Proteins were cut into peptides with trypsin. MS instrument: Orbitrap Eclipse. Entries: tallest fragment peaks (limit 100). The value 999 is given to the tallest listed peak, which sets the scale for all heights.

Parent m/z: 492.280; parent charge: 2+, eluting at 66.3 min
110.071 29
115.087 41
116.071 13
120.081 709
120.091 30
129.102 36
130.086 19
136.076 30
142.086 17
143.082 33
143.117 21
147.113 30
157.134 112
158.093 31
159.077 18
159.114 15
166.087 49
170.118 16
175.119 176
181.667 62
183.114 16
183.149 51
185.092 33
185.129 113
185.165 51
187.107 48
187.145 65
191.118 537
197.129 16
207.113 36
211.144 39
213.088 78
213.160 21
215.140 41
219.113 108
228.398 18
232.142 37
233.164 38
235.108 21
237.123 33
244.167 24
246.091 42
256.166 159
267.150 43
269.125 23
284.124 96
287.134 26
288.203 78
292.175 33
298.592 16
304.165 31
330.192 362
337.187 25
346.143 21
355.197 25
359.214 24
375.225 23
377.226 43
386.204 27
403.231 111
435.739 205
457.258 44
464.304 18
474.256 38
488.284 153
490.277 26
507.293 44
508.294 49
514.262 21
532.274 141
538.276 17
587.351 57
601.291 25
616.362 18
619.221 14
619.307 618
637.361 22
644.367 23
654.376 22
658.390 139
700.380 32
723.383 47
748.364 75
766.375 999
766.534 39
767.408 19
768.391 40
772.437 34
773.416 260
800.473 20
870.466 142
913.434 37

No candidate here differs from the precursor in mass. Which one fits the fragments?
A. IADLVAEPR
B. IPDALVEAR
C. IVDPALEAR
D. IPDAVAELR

The peptide is IPDAVAELR (D). Matching the b and y ions to the spectrum gives 4 for A, 7 for B, 6 for C and 9 for D.

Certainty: 0.99
Peak identities:
773.416: y7+
435.739: y8++
175.119: y1+
488.284: y4+
870.466: y8+
658.390: y6+
288.203: y2+
587.351: y5+
183.149: a2+
211.144: b2+
158.093: y1-NH3+